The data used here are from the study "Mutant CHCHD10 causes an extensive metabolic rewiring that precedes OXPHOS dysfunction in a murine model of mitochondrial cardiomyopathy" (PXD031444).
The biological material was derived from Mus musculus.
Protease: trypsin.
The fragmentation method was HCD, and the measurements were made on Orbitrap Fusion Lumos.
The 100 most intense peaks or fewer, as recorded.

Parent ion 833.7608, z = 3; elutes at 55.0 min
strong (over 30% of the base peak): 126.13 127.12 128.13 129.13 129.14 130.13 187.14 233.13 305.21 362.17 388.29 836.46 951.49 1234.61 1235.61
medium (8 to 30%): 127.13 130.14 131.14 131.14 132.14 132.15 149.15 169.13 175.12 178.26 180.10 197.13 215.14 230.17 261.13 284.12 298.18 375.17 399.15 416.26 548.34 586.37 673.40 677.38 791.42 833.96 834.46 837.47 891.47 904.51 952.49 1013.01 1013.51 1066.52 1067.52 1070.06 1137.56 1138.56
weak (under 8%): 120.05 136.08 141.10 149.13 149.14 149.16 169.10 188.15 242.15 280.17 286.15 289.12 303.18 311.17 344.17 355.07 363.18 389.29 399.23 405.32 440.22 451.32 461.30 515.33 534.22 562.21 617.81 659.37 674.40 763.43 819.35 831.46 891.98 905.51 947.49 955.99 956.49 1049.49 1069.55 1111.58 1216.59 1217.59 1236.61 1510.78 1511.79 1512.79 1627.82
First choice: TLM(ox)LNEDK(tmtpro)PADDYSAVLQR
Match confidence: 99%
Chemical formula: C101[13C]7H176N26[15N]2O37S
Theoretical neutral mass: 2498.2647 Da
Share of listed intensity explained: 82%
Cleavages seen: 16 of 18
From protein: Sarcalumenin (Srl, Q7TQ48)
Organism: Mus musculus
Residues whose order the peaks leave open: T1-L2, D7-K8
Annotation:
1234.61	y_11
1235.61	y_11 13C
187.14	a_2
836.46	y_7
126.13	reporter
128.13	reporter
127.12	reporter
305.21	tag ion
951.49	y_8
129.14	reporter
233.13	internal LM(ox)-CO
129.13	reporter
130.13	reporter
362.17	b_3
837.47	y_7 13C
215.14	b_2
261.13	internal LM(ox)
130.14	reporter
132.15	reporter
127.13	reporter
1066.52	y_9
175.12	y_1
952.49	y_8 13C
673.40	y_6
791.42	internal NEDK(tmtpro)
131.14	reporter
1137.56	y_10
548.34	internal DK(tmtpro)
416.26	y_3
1013.51	y_15(2+) 13C
586.37	y_5
298.18	b_3-CH4SO
399.15	internal PADD
1067.52	y_9 13C
132.14	reporter
131.14	reporter
677.38	internal EDK(tmtpro)
1138.56	y_10 13C
1070.06	y_16(2+) 13C
197.13	b_2-H2O
375.17	internal M(ox)LN
284.12	internal PAD
891.47	y_13(2+)
1013.01	y_15(2+)
141.10	internal PA-CO
303.18	y_2
515.33	y_4
286.15	y_2-NH3
891.98	y_13(2+) 13C
956.49	y_14(2+) 13C
955.99	y_14(2+)
344.17	b_3-H2O
399.23	y_3-NH3
674.40	y_6 13C
169.10	internal PA
1236.61	y_11 13C2
562.21	internal PADDY
1216.59	y_11-H2O
1217.59	y_11-H2O 13C
1069.55	y_16(2+)
242.15	internal LQ
1049.49	y_9-NH3
188.15	a_2 13C
659.37	internal EDK(tmtpro)-H2O
363.18	b_3 13C
136.08	immonium Y
617.81	y_11(2+)